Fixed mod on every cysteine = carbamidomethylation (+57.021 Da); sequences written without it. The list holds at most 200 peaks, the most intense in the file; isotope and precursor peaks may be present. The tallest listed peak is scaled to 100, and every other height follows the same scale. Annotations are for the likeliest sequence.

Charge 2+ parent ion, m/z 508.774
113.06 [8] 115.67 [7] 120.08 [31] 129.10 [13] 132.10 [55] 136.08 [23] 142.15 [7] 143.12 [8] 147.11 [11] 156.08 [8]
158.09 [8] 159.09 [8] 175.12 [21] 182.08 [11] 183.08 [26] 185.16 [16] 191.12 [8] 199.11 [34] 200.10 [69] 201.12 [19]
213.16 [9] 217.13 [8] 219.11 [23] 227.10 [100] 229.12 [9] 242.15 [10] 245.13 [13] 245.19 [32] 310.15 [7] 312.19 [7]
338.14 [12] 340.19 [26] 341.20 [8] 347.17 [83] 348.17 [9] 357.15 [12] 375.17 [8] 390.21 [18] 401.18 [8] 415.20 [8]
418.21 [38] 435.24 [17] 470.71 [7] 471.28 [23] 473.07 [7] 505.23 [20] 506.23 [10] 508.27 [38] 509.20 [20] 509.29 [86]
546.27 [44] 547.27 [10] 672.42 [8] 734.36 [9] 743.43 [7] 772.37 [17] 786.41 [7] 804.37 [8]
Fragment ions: 132.10 -> y1, 245.19 -> y2, 471.28 -> y4, 200.10 -> b2, 347.17 -> b3, 418.21 -> b4, 546.27 -> b5, 772.37 -> b7, 183.08 -> b2-17, 401.18 -> b4-17, 191.12 -> internal-FA-28, 199.11 -> internal-PE-28, 219.11 -> internal-FA, 227.10 -> internal-PE, 340.19 -> internal-PEI, 120.08 -> imm(F), 348.17 -> b3 isotope, 547.27 -> b5 isotope
Assignment: AQFAQPEIL
Conf.: 99%
Not ruled out: none in contention
PTMs: none; Chemical formula: C47H73N11O14; Bond coverage: 6 of 8; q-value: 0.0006; Protein match: Enoyl-CoA hydratase, mitochondrial (ECHS1, P30084); Measured neutral mass: 1015.533 Da; Termini: one end was not made by the enzyme

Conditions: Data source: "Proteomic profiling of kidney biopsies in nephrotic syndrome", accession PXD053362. Organism of origin: Homo sapiens. Recorded for this sample: material: laser-microdissected kidney biopsy tissue (FFPE); clinical group: idiopathic nephrotic syndrome. The peptides come from proteins digested with trypsin. For these measurements the instrument was Orbitrap Exploris 480 and fragmentation was done by HCD.